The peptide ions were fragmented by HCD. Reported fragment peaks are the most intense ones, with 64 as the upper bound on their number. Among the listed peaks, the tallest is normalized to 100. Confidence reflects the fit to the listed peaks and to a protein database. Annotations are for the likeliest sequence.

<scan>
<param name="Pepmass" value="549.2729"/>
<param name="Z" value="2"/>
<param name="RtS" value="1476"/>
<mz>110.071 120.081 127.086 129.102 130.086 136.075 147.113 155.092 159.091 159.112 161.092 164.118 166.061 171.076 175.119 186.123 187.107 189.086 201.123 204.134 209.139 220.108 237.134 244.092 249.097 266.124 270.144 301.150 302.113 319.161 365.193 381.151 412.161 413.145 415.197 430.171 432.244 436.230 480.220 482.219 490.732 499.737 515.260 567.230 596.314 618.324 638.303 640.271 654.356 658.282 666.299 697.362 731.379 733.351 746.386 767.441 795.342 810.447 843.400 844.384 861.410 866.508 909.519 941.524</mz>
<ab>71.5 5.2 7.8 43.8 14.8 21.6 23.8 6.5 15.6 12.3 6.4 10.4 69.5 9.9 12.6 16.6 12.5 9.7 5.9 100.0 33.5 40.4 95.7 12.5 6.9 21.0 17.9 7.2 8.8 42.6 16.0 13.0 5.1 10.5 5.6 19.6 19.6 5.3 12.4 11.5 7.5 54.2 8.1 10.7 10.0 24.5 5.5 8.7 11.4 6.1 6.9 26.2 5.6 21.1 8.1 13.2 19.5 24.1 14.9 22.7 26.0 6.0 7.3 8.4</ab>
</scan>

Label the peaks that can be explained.
| m/z | ion |
|---|---|
| 147.113 | y1 +K |
| 204.134 | y2 +G |
| 319.161 | y3 +N[Deamidated] |
| 432.244 | y4 +L |
| 618.324 | y5 +W |
| 733.351 | y6 +D |
| 861.410 | y7 +Q |
| 499.737 | y8²⁺ +H |
| 237.134 | b2 +VH |
| 365.193 | b3 +Q |
| 480.220 | b4 +D |
| 666.299 | b5 +W |
| 129.102 | y1-H2O |
| 130.086 | y1-NH3 |
| 186.123 | y2-H2O |
| 187.107 | y2-NH3 |
| 301.150 | y5-NH3²⁺ |
| 843.400 | y7-H2O |
| 844.384 | y7-NH3 |
| 490.732 | y8-H2O²⁺ |
| 209.139 | a2 |
| 638.303 | a5 |
| 244.092 | internal QD |
| 266.124 | internal HQ |
| 302.113 | internal DW |
| 381.151 | internal HQD |
| 415.197 | internal DWL |
| 430.171 | internal QDW |
| 567.230 | internal HQDW |
| 110.071 | H immonium |
| 159.091 | W immonium |

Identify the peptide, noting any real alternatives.
VHQDWLN[Deamidated]GK
Probability correct: 0.99

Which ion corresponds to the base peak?
Peak m/z 204.134 -> y2: the last 2 residues (GK), charge 1+.

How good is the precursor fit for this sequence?
The calculated value is m/z 549.2724, and the resulting error is +1.0 ppm.

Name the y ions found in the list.
y1, y2, y3, y4, y5, y6, y7 and y8.

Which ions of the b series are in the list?
b2, b3, b4 and b5.